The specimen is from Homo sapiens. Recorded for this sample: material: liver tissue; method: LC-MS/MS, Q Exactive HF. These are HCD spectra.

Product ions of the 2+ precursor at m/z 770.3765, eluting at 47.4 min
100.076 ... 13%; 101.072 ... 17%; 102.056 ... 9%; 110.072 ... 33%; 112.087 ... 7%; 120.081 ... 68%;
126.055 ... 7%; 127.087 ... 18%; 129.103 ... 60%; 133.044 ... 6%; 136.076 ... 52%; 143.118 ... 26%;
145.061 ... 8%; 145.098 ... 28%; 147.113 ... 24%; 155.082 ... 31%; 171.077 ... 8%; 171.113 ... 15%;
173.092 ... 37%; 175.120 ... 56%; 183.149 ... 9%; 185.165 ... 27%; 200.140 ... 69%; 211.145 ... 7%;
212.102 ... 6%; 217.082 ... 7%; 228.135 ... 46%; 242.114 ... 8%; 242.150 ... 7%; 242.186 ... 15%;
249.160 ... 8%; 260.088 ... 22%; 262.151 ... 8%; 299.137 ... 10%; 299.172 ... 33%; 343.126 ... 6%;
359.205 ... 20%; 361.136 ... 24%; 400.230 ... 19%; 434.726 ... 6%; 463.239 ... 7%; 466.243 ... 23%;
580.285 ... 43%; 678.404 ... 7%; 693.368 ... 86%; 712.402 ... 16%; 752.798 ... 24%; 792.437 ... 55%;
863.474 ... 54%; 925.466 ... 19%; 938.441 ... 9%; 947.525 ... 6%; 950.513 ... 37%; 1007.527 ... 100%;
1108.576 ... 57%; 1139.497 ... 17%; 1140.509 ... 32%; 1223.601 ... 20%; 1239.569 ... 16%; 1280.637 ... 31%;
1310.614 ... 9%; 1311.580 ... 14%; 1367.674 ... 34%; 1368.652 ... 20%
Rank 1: ATSGDTGSAVLNGFSR
Match probability: 0.99
Modifications: none; Formula: C63H102N20O25; Calculated mass: 1538.7325 Da; Intensity explained: 58%; Protein match: Threonine synthase-like 1 (THNSL1, Q8IYQ7); Residues: 377-392; Protein's organism: Homo sapiens; Observed mass: 1538.738 Da; Order taken from the database: A1-T2, S3-G4, G13-F14
Ions assigned:
  112.087 Imm-R-NH3
  120.081 Imm-F
  143.118 internal AV-CO
  145.061 internal SG
  145.098 a2
  155.082 b2-H2O
  171.113 internal AV
  173.092 b2
  175.120 y1
  200.140 internal LN-CO
  217.082 internal DT
  228.135 internal LN
  242.114 b3-H2O
  260.088 internal SGD
  262.151 y2
  299.137 b4-H2O
  361.136 internal TSGD
  466.243 y4
  580.285 y5
  693.368 y6
  792.437 y7
  863.474 y8
  950.513 y9
  1007.527 y10
  1108.576 y11
  1223.601 y12